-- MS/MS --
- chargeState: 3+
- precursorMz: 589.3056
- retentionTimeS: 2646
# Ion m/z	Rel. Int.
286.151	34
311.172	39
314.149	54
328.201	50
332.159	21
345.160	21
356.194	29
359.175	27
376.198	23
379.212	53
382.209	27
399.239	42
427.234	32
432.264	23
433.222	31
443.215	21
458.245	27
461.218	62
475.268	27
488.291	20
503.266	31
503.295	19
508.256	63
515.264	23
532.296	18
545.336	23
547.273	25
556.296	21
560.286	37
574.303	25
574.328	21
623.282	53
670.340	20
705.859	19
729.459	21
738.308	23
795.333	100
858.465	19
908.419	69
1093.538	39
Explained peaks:
y3	379.21
y4	508.26
y5	623.28
y6	738.31
y7	795.33
y8	908.42
y10	1093.54
y10++	547.27
y12++	670.34
y13++	705.86
b5	356.19
b6	427.23
b7	574.30
b7-H2O	556.30
a5	328.20
a6	399.24
int(FVGK)	432.26
Suggested sequence: LGGGAAFVGKLGDDEFGR (confidence 99%)
Elemental formula: C78H120N22O25
Precursor mass error: +8.8 ppm
Share of listed intensity explained: 51%
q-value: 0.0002
Protein match: fructokinase (LOC123445075, F2E397)
Organism: Hordeum vulgare
Residues the ladder does not order: L1-A5, G9-K10, F16-R18

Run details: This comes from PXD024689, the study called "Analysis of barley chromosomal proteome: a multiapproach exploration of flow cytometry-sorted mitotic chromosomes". The sample was sourced from Hordeum vulgare. Protease used: trypsin. The peptides were measured on maXis.